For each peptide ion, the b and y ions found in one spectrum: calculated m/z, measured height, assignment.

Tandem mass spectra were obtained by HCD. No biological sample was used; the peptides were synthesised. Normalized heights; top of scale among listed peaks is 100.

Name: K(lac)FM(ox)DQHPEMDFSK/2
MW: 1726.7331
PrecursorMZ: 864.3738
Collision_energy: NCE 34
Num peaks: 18
147.11 27 y1
234.14 40 y2
348.19 27 b2
381.21 27 y3
495.23 14 b3
496.24 12 y4
610.25 13 b4
627.28 16 y5
674.27 13 b10++
690.78 14 y11++
853.38 100 y7
875.37 19 b6
972.42 16 b7
990.43 12 y8
1101.47 10 b8
1233.52 15 y10
1347.53 15 b10
1380.56 10 y11

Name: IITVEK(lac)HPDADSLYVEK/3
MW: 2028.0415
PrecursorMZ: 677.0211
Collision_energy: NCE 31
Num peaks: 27
147.11 28 y1
227.18 55 b2
276.16 27 y2
328.22 8 b3
375.22 21 y3
447.26 1 b7++
520.25 1 y9++
538.29 13 y4
568.78 8 y10++
588.82 2 b10++
637.31 19 y11++
651.37 1 y5
737.36 17 y12++
738.40 13 y6
801.89 16 y13++
851.42 17 y14++
853.43 3 y7
893.51 1 b7
901.94 100 y15++
924.47 8 y8
958.49 10 y16++
1039.49 5 y9
1136.55 64 y10
1176.63 1 b10
1273.61 19 y11
1473.72 2 y12
1491.77 1 b13

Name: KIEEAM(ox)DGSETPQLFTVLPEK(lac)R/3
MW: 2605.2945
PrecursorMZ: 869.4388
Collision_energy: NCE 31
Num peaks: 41
175.12 17 y1
242.19 2 b2
286.16 1 b5++
301.17 12 y4++
357.71 3 y5++
371.23 8 b3
375.24 20 y2
417.19 4 b7++
489.22 3 b9++
500.27 7 b4
504.28 3 y3
571.31 4 b5
601.33 100 y4
604.26 2 b11++
651.87 1 y10++
652.79 1 b12++
700.40 4 y11++
714.41 52 y5
716.82 7 b13++
750.92 1 y12++
773.36 12 b14++
813.48 26 y6
833.37 7 b7
846.89 3 b15++
890.39 5 b8
897.42 2 b16++
914.53 46 y7
946.95 2 b17++
977.42 3 b9
1018.50 1 y17++
1061.60 42 y8
1106.47 11 b10
1116.54 1 b20++
1118.54 1 y19++
1174.68 14 y9
1207.51 30 b11
1302.74 4 y10
1399.79 3 y11
1432.63 8 b13
1545.71 4 b14
1692.78 2 b15

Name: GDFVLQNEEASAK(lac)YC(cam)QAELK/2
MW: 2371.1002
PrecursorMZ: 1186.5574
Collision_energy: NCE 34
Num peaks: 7
147.11 19 y1
260.20 21 y2
320.12 100 b3
389.24 13 y3
419.19 52 b4
532.28 15 b5
903.42 11 b8

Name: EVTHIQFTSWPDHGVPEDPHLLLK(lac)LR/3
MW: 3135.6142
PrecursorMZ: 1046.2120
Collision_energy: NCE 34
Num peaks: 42
175.12 7 y1
229.12 3 b2
288.20 2 y2
330.17 2 b3
467.22 24 b4
482.82 4 y7++
488.32 5 y3
531.35 9 y8++
580.31 15 b5
601.40 6 y4
701.91 11 y11++
708.37 8 b6
714.49 9 y5
789.87 2 b13++
818.38 11 b14++
827.57 11 y6
848.48 5 y14++
855.44 7 b7
867.92 5 b15++
954.52 5 y16++
956.48 4 b8
964.63 3 y7
1038.48 3 b18++
1043.52 3 b9
1061.68 100 y8
1091.08 2 y18++
1141.60 2 y19++
1155.53 4 b20++
1176.71 7 y9
1215.13 2 y20++
1229.59 3 b10
1268.62 4 b22++
1279.16 3 y21++
1305.75 2 y10
1335.71 2 y22++
1402.81 70 y11
1441.67 9 b12
1501.87 4 y12
1558.90 10 y13
1695.95 2 y14
1734.82 2 b15
1908.03 3 y16

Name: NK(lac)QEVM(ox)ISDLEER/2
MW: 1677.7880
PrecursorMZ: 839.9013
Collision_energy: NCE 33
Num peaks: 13
175.12 82 y1
304.16 29 y2
315.17 100 b2
433.20 11 y3
443.22 22 b3
546.29 31 y4
572.27 26 b4
748.35 39 y6
861.43 39 y7
1008.47 53 y8
1107.54 27 y9
1236.58 31 y10
1364.64 23 y11

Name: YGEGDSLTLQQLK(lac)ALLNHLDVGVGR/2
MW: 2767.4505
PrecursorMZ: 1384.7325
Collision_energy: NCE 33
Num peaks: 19
175.12 31 y1
232.14 21 y2
331.21 7 y3
350.13 8 b3
388.23 48 y4
487.30 100 y5
522.18 16 b5
602.33 38 y6
715.41 19 y7
722.30 5 b7
852.47 31 y8
966.51 47 y9
1079.60 31 y10
1192.68 29 y11
1263.72 51 y12
1463.83 31 y13
1576.92 20 y14
1704.98 14 y15
1833.03 10 y16

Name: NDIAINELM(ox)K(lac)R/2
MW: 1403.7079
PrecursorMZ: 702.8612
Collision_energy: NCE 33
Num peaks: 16
175.12 16 y1
230.08 100 b2
343.16 94 b3
375.24 10 y2
414.20 41 b4
439.72 1 y6++
496.27 2 y7++
522.27 12 y3
527.28 3 b5
635.35 19 y4
764.40 16 y5
770.37 2 b7
878.44 74 y6
991.52 45 y7
1062.56 68 y8
1175.65 10 y9

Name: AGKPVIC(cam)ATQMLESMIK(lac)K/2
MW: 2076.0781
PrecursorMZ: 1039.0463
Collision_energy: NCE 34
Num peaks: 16
129.07 4 b2
147.11 23 y1
257.16 17 b3
347.23 100 y2
354.21 17 b4
453.28 38 b5
460.31 30 y3
566.37 33 b6
591.35 16 y4
678.39 38 y5
807.43 23 y6
920.51 25 y7
1051.55 22 y8
1179.61 15 y9
1280.66 29 y10
1351.70 25 y11

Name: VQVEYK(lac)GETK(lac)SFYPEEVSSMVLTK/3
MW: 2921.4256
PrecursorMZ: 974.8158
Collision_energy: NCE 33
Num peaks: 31
147.11 6 y1
228.13 33 b2
248.16 12 y2
327.20 10 b3
361.24 13 y3
410.22 1 b6++
456.25 10 b4
460.31 9 y4
591.35 5 y5
610.32 31 y11++
619.31 8 b5
678.39 9 y6
691.85 8 y12++
765.42 26 y7
819.42 20 b6
852.41 1 b13++
864.49 13 y8
876.45 5 b7
993.53 19 y9
1005.49 12 b8
1079.52 3 b17++
1106.54 9 b9
1122.57 14 y10
1166.55 1 b19++
1219.62 100 y11
1306.65 3 b10
1382.69 19 y12
1393.68 3 b11
1529.76 4 y13
1540.75 1 b12
1616.79 7 y14

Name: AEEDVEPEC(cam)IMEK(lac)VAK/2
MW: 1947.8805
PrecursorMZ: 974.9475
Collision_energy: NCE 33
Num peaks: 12
147.11 11 y1
201.09 100 b2
218.15 20 y2
317.22 15 y3
330.13 25 b3
445.16 80 b4
517.33 36 y4
544.22 26 b5
646.38 28 y5
673.27 10 b6
777.42 37 y6
890.50 15 y7

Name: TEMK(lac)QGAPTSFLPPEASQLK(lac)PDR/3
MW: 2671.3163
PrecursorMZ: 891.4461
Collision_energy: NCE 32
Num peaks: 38
175.12 17 y1
231.10 7 b2
362.14 2 b3
387.20 34 y3
409.69 2 b7++
458.22 2 b8++
458.25 3 y7++
508.74 1 b9++
552.26 1 b10++
558.29 3 y9++
562.25 7 b4
587.31 7 y4
606.81 16 y10++
655.34 100 y11++
682.33 1 b12++
690.31 8 b5
700.40 9 y5
747.33 6 b6
818.37 27 b7
828.46 4 y6
915.42 1 b8
915.49 7 y7
927.98 2 y16++
986.53 7 y8
986.97 1 b18++
1016.47 2 b9
1056.04 1 y19++
1103.50 5 b10
1115.57 3 y9
1143.57 1 b20++
1212.62 21 y10
1249.61 1 b22++
1250.57 6 b11
1309.67 54 y11
1363.66 5 b12
1422.76 2 y12
1757.84 1 b16
1757.91 1 y15